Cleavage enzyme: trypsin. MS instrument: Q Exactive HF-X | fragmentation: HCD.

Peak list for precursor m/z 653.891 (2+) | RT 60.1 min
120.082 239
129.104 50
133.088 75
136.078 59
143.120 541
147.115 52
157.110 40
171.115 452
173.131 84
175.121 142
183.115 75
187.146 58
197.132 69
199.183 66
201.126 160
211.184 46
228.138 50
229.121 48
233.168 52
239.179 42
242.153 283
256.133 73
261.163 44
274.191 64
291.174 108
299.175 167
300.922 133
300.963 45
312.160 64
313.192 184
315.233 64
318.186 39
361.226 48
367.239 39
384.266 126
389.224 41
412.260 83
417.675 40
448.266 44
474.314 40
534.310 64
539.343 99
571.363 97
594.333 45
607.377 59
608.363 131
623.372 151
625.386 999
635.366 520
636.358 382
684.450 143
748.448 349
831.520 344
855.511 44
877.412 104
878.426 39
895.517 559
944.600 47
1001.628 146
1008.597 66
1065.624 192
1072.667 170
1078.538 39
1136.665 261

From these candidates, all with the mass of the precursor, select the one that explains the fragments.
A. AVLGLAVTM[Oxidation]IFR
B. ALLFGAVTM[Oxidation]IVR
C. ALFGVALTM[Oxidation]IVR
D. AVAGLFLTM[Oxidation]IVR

Selected: D, AVAGLFLTM[Oxidation]IVR. b and y ions with a match: 3 for A, 4 for B, 6 for C and 14 for D.

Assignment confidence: very strong, 99%
Fragment assignments:
y1 +R 175.12
y2 +V 274.19
y4 +M[Oxidation]I 534.31
y5 +T 635.37
y6 +L 748.45
y7 +F 895.52
y7++ 448.27
y8 +L 1008.60
y9 +G 1065.62
y10 +A 1136.67
b2 +AV 171.12
b3 +A 242.15
b4 +G 299.18
b5 +L 412.26
y1-H2O 157.11
y5-CH4SO 571.36
y6-CH4SO 684.45
y7-CH4SO 831.52
y8-CH4SO 944.60
y9-CH4SO 1001.63
y10-CH4SO 1072.67
a2 143.12
a5 384.27
internal VAG 228.14
internal LF-CO 233.17
internal LF 261.16
internal GLF 318.19
internal AGLF 389.22
immonium F 120.08